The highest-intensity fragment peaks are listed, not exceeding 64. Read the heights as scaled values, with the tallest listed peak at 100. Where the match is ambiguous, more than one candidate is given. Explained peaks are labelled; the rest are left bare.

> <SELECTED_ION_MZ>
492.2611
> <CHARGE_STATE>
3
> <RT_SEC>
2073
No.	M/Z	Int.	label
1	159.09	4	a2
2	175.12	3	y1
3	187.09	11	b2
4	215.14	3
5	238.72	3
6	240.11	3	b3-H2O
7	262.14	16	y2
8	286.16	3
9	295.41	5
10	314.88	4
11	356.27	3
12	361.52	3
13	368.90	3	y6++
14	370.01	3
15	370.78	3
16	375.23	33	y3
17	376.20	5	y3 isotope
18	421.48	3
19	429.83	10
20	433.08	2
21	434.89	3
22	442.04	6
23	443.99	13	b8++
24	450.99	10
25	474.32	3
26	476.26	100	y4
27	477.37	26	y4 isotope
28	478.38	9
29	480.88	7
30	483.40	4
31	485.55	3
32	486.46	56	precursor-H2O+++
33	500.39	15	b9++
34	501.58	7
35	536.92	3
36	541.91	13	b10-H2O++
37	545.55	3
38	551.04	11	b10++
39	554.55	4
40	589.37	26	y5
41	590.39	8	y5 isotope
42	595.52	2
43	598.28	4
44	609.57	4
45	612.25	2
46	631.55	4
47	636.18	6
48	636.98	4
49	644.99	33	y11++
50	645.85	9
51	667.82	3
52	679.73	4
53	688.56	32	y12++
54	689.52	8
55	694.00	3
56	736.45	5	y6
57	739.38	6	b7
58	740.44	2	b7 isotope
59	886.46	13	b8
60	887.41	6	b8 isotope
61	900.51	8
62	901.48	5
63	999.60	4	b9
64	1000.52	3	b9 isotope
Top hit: VSATHDQFLTISR
Match probability: 99%
Modified residues: none; Chemical formula: C64H103N19O21; Precursor error: +2.6 ppm; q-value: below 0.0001; Residues the ladder does not order: A3-Q7

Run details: The sample under study is from Cutibacterium granulosum DSM 20700. The protease here was trypsin. Recorded with CID fragmentation (instrument: Orbitrap Fusion Lumos). Low-resolution MS/MS; allow 0.5 m/z on fragment masses.